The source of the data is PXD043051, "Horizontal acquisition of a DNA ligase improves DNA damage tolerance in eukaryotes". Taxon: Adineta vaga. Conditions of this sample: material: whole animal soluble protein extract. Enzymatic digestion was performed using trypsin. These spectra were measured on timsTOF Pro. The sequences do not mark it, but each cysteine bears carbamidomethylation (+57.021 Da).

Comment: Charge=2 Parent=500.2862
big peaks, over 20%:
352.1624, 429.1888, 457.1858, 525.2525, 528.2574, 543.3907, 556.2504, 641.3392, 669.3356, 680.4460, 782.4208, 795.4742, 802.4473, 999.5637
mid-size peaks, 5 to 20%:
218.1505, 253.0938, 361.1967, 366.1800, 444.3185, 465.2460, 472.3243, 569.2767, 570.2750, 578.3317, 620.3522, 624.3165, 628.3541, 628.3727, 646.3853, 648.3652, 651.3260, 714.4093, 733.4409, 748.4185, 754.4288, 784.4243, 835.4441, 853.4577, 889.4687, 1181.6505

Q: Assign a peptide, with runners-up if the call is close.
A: GFDHVILAK
How sure: 0.99
Other possibilities: none close

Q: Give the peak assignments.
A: 556.2504 b5, 669.3356 b6, 999.5637 p, 457.1858 b4, 795.4742 y7, 528.2574 a5, 352.1624 internal-DHV, 429.1888 a4, 680.4460 y6, 782.4208 b7, 641.3392 a6, 543.3907 y5, 853.4577 b8, 253.0938 internal-DH, 651.3260 b6-H2O, 444.3185 y4, 465.2460 internal-DHVI, 218.1505 y2, 835.4441 b8-H2O, 754.4288 a7

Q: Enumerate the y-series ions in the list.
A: y2, y4, y5, y6 and y7.

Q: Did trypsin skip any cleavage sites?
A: Zero missed sites.

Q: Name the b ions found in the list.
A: b4, b5, b6, b7 and b8.

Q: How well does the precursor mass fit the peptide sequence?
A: The m/z calculates to 500.2847, so the error is +2.9 ppm.